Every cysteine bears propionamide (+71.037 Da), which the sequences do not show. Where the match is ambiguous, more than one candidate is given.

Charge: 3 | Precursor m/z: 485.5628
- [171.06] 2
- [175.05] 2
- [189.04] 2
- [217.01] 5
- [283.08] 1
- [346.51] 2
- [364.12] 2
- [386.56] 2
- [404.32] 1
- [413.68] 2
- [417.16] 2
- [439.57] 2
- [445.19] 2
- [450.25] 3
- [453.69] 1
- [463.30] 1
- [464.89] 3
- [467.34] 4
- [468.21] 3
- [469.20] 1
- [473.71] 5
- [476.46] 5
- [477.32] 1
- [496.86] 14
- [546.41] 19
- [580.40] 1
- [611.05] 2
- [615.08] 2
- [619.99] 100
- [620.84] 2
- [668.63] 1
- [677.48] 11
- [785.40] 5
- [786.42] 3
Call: TDFVNADSTDKNK, 99%
Formula: C60H95N17O25
Observed mass: 1453.667 Da
Residues whose order the peaks leave open: N5-T9, D10-K13
Ion assignments:
496.86: y9^2
546.41: y10^2
619.99: y11^2
413.68: y11^3
677.48: y12^2
217.01: b2
476.46: b9^2
467.34: b9-H2O^2

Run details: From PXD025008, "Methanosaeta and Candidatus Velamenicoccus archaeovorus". Experimental condition: run type: fraction series; organism: Methanosaeta and Candidatus Velamenicoccus archaeovorus (enrichment culture); material: cells; medium: methanogenic medium with limonene as carbon source; extract: 10 000 S pellet (10kS cells); fraction: gel slice 02. Enzymatic digestion was performed using trypsin. Note that the data were acquired on LTQ Orbitrap Velos with CID fragmentation. Low-resolution MS/MS; allow 0.5 m/z on fragment masses.